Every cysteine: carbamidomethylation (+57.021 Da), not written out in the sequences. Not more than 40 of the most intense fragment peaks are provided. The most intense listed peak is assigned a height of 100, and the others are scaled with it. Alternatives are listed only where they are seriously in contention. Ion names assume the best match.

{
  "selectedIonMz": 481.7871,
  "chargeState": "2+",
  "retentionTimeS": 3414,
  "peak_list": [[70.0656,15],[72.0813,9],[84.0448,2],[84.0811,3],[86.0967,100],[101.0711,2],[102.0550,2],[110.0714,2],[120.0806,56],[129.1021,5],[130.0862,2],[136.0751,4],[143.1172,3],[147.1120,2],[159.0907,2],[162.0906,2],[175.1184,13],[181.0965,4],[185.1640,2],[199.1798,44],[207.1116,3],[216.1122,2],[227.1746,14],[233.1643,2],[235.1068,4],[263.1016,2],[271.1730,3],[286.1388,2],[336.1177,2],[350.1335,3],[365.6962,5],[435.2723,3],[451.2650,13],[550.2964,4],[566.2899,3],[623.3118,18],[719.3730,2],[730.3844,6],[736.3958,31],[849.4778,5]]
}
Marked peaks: imm. L/I (86.0967) | imm. Y (136.0751) | y1 (175.1184) | a2 (199.1798) | b2 (227.1746) | y2-NH3 (271.1730) | int(LGD) (286.1388) | int(GDY) (336.1177) | y3 (451.2650) | y4 (566.2899) | y5 (623.3118) | y6-NH3 (719.3730) | y6 (736.3958) | y7 (849.4778)
Best match: LLLGDYLR (prob. 99%)
Formula: C45H75N11O12
Calculated monoisotopic mass: 961.5597 Da
Precursor mass error: -0.0 ppm
Cleavages seen: 6 of 7
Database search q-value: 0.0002
Source protein: Cleavage and polyadenylation specificity factor (PTTT1_LOCUS24931, A0A8J9SWW0)
Protein positions: 98-105
Measured neutral mass: 961.560 Da

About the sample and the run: Species of origin: Phaeodactylum tricornutum. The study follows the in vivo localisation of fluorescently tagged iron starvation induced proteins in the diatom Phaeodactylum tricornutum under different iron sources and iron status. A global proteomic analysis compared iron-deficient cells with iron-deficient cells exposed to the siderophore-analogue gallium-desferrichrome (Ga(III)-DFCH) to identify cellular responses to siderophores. Sample conditions: material: cells. Digestion protease: trypsin. MS instrument: Q Exactive Plus.